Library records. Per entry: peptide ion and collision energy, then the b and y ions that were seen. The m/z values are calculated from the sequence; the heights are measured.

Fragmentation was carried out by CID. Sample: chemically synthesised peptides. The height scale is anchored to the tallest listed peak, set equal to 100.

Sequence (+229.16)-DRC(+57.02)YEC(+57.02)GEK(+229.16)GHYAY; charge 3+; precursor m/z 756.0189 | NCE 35
(657.311, 100.00) = y9^2
(961.430, 60.88) = y13^2
(650.268, 47.82) = b8^2
(857.408, 39.15) = b10^2
(925.938, 39.15) = b11^2
(828.897, 34.79) = b9^2
(477.221, 30.44) = b5^2
(967.520, 26.09) = y6
(345.197, 21.74) = b1
(557.236, 17.40) = b6^2
(953.435, 17.40) = b5
(553.241, 13.04) = y4
(577.296, 13.04) = y8^2
(585.747, 13.04) = b7^2
(610.262, 13.04) = y5
(1313.615, 13.04) = y9
(412.700, 8.70) = b4^2
(484.264, 8.70) = y6^2
(661.329, 8.70) = b3
(824.392, 8.70) = b4
(883.379, 8.70) = y12^2
(1153.584, 8.70) = y8
(1299.530, 8.70) = b8
(501.298, 4.35) = b2

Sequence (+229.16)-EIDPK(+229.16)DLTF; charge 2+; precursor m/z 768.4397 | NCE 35
(587.324, 100.00) = b3
(949.556, 85.99) = y6
(578.834, 52.00) = b6^2
(685.900, 37.01) = b8^2
(635.376, 12.00) = b7^2
(359.213, 9.00) = b1
(472.297, 6.00) = b2
(1064.583, 5.00) = y7
(521.321, 4.00) = b5^2
(1177.667, 4.00) = y8
(589.337, 3.00) = y8^2
(684.377, 1.00) = b4

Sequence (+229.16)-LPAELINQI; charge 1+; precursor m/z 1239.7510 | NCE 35
(866.555, 100.00) = b6
(1108.656, 100.00) = b8
(753.471, 81.01) = b5
(897.504, 60.01) = y8
(980.598, 60.01) = b7
(640.387, 58.98) = b4
(511.344, 9.00) = b3
(440.307, 2.00) = b2
(600.372, 1.00) = y5

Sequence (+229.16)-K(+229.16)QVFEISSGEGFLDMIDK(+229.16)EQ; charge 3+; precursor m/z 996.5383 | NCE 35
(884.488, 100.00) = b12^2
(810.953, 91.02) = b11^2
(782.443, 74.02) = b10^2
(1107.555, 68.99) = y7
(1064.063, 58.98) = b15^2
(748.404, 54.00) = y4
(941.030, 52.00) = b13^2
(1178.119, 50.98) = b17^2
(1120.605, 50.00) = b16^2
(633.377, 46.00) = y3
(545.837, 45.00) = b5^2
(602.379, 42.99) = b6^2
(861.488, 41.99) = y5
(1220.639, 38.99) = y8
(961.624, 26.00) = b4
(998.543, 25.00) = b14^2
(1203.750, 25.00) = b6
(645.895, 24.00) = b7^2
(1424.729, 23.00) = y10
(1090.666, 22.00) = b5
(717.922, 20.00) = b9^2
(689.411, 14.00) = b8^2
(814.555, 12.00) = b3
(849.416, 12.00) = y13^2
(1356.748, 12.00) = b18^2
(1367.708, 12.00) = y9
(949.474, 11.00) = y15^2
(1290.782, 11.00) = b7
(1610.793, 10.00) = y12
(481.315, 9.00) = b4^2
(587.428, 9.00) = b1
(715.487, 9.00) = b2
(1421.269, 9.00) = b19^2
(805.900, 7.00) = y12^2
(892.932, 7.00) = y14^2
(1563.878, 7.00) = b10
(1784.857, 6.00) = y14
(358.247, 5.00) = b2^2
(407.781, 5.00) = b3^2
(1377.814, 5.00) = b8
(1553.772, 5.00) = y11
(1697.825, 5.00) = y13
(1087.530, 4.00) = y17^2
(1434.836, 4.00) = b9
(712.868, 3.00) = y10^2
(1767.968, 3.00) = b12
(496.768, 2.00) = y6^2
(554.281, 2.00) = y7^2
(610.823, 2.00) = y8^2
(777.390, 2.00) = y11^2
(1013.996, 2.00) = y16^2
(1620.900, 2.00) = b11
(1897.941, 2.00) = y15
(294.218, 1.00) = b1^2
(431.248, 1.00) = y5^2
(1201.093, 1.00) = y19^2
(1996.079, 1.00) = b14

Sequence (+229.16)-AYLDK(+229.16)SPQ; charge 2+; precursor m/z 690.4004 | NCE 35
(568.839, 100.00) = b6^2
(525.323, 71.00) = b5^2
(464.271, 47.00) = b2
(577.355, 43.99) = b3
(301.207, 35.01) = b1
(1079.593, 30.00) = y7
(803.446, 29.00) = y5
(617.366, 28.00) = b7^2
(916.530, 28.00) = y6
(1136.672, 16.00) = b6
(244.129, 11.00) = y2
(692.382, 11.00) = b4
(1049.640, 6.00) = b5
(331.161, 4.00) = y3
(540.300, 3.00) = y7^2
(344.713, 2.00) = y4^2
(402.227, 1.00) = y5^2

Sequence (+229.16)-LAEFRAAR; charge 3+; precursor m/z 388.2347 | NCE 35
(310.685, 100.00) = y5^2
(543.334, 35.01) = b3
(414.291, 5.00) = b2
(317.193, 4.00) = y3
(494.793, 3.00) = b7^2
(175.119, 2.00) = y1
(343.254, 2.00) = b1
(423.755, 2.00) = b5^2
(410.725, 1.00) = y7^2
(459.274, 1.00) = b6^2

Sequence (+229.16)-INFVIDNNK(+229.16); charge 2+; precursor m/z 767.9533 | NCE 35
(604.362, 100.00) = y3
(931.541, 91.02) = y6
(703.434, 37.01) = b4
(1192.652, 37.01) = y8
(832.473, 27.00) = y5
(719.389, 24.00) = y4
(343.254, 20.00) = b1
(376.276, 17.00) = y1
(816.518, 17.00) = b5
(457.297, 12.00) = b2
(1078.609, 11.00) = y7
(1159.631, 10.00) = b8
(490.319, 9.00) = y2
(1045.588, 7.00) = b7
(539.808, 4.00) = y7^2
(360.198, 2.00) = y4^2

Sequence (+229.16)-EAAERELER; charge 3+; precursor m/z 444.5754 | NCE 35
(579.304, 100.00) = b8^2
(351.698, 31.01) = y5^2
(501.287, 26.00) = b3
(514.782, 25.00) = b7^2
(487.257, 24.00) = y8^2
(175.119, 21.00) = y1
(630.330, 20.00) = b4
(430.250, 18.99) = b2
(393.719, 16.00) = b5^2
(417.246, 13.00) = y3
(546.288, 13.00) = y4
(458.240, 11.00) = b6^2
(359.213, 9.00) = b1
(304.162, 5.00) = y2
(416.220, 5.00) = y6^2

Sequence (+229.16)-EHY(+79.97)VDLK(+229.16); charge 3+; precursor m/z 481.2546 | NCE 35
(370.154, 100.00) = b3^2
(419.689, 71.00) = b4^2
(604.387, 70.02) = y3
(376.276, 52.00) = y1
(496.272, 46.00) = b2
(489.360, 42.99) = y2
(703.455, 18.01) = y4
(533.744, 15.00) = b6^2
(248.639, 8.00) = b2^2
(359.213, 6.00) = b1
(739.301, 6.00) = b3
(953.397, 4.00) = b5
(542.276, 3.00) = y6^2
(477.202, 2.00) = b5^2
(946.485, 2.00) = y5

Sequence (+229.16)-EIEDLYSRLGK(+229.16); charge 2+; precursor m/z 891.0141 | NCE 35
(716.366, 100.00) = b4
(1065.662, 85.01) = y7
(711.911, 52.98) = y10^2
(533.335, 29.00) = y7^2
(590.848, 23.00) = y8^2
(359.213, 20.00) = b1
(601.339, 20.00) = b3
(1180.689, 18.99) = y8
(546.381, 15.00) = y3
(829.450, 14.00) = b5
(952.578, 14.00) = y6
(1309.731, 14.00) = y9
(789.514, 12.00) = y5
(1422.815, 12.00) = y10
(472.297, 11.00) = b2
(703.380, 10.00) = b10^2
(376.276, 9.00) = y1
(433.297, 9.00) = y2
(992.514, 9.00) = b6
(618.327, 7.00) = b8^2
(1235.647, 7.00) = b8
(702.482, 5.00) = y4
(1079.546, 4.00) = b7
(1405.752, 4.00) = b10
(655.369, 2.00) = y9^2
(674.869, 2.00) = b9^2
(1348.731, 2.00) = b9

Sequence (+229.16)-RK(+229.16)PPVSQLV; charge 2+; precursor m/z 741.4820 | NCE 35
(626.401, 100.00) = b7^2
(682.943, 99.02) = b8^2
(562.371, 20.00) = b6^2
(518.855, 18.99) = b5^2
(642.382, 18.99) = y6
(1096.693, 12.00) = y8
(386.271, 11.00) = b1
(1251.794, 6.00) = b7
(545.329, 5.00) = y5
(1036.703, 5.00) = b5
(1123.735, 5.00) = b6
(469.321, 4.00) = b4^2
(548.850, 4.00) = y8^2
(231.170, 2.00) = y2
(446.261, 2.00) = y4
(359.229, 1.00) = y3
(743.529, 1.00) = b2
(840.582, 1.00) = b3
(937.635, 1.00) = b4

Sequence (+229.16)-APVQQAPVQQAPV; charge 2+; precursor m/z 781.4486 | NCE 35
(1347.758, 100.00) = b11
(824.483, 62.08) = b6
(738.414, 34.47) = y7
(1020.604, 24.14) = b8
(1276.721, 17.23) = b10
(497.328, 10.34) = b3
(753.446, 10.34) = b5
(1065.569, 10.34) = y10
(1148.662, 10.34) = b9
(1261.690, 10.34) = y12
(286.176, 6.90) = y3
(301.207, 6.90) = b1
(542.293, 6.90) = y5
(625.387, 6.90) = b4
(809.452, 6.90) = y8

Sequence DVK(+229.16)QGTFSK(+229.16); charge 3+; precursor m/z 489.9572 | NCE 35
(463.308, 100.00) = y2
(376.276, 86.04) = y1
(610.376, 86.04) = y3
(429.748, 69.78) = b6^2
(503.282, 27.91) = b7^2
(572.361, 27.91) = b3
(379.224, 20.94) = b5^2
(546.798, 20.94) = b8^2
(350.713, 16.28) = b4^2
(448.756, 16.28) = y6^2
(627.385, 16.28) = y7^2
(700.419, 16.28) = b4
(305.692, 13.95) = y3^2
(711.424, 13.95) = y4
(768.445, 13.95) = y5
(286.684, 9.30) = b3^2
(384.726, 9.30) = y5^2
(215.103, 6.98) = b2
(356.216, 6.98) = y4^2
(757.441, 6.98) = b5
(858.488, 4.65) = b6